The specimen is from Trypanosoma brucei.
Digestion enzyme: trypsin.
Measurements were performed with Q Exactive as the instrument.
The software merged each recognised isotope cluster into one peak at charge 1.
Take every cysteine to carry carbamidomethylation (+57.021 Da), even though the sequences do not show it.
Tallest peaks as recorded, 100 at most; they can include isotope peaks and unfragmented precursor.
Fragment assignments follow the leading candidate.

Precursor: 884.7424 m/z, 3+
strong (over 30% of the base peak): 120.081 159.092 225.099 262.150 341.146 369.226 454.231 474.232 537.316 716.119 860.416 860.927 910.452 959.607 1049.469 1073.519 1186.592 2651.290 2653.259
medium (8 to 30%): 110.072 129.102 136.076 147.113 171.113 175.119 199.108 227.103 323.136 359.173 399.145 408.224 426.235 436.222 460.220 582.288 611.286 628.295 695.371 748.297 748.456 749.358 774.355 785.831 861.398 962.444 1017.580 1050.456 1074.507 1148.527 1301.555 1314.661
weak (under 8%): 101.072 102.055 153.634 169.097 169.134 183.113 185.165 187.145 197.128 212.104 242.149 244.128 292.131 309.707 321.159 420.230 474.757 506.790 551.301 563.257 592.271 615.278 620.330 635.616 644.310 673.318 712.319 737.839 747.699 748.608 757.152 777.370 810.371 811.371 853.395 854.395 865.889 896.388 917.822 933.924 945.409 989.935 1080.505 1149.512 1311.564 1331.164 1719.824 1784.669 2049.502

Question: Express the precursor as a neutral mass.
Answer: (m/z − 1.00728) × 3 = 2651.205 Da.

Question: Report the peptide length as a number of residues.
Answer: A total of 23 residues.

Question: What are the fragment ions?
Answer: 175.119 (y(1) +R), 262.150 (y(2) +S), 474.232 (y(4) +PD), 611.286 (y(5) +H), 774.355 (y(6) +Y), 861.398 (y(7) +S), 962.444 (y(8) +T), 1049.469 (y(9) +S), 1148.527 (y(10) +V), 199.108 (b(2) +TP), 460.220 (b(4) +FN), 644.310 (b(6) +PS), 359.173 (y(3)-H2O), 945.409 (y(8)-NH3), 171.113 (a(2)), 101.072 (imm. Q), 110.072 (imm. H), 120.081 (imm. F), 136.076 (imm. Y), 159.092 (imm. W)

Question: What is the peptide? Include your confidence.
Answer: TPFNPSTALCTQWVSTSYHPDSR (high, 99%)

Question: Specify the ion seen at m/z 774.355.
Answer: What appears at m/z 774.355 is y(6), namely the last 6 residues (YHPDSR), charge 1+.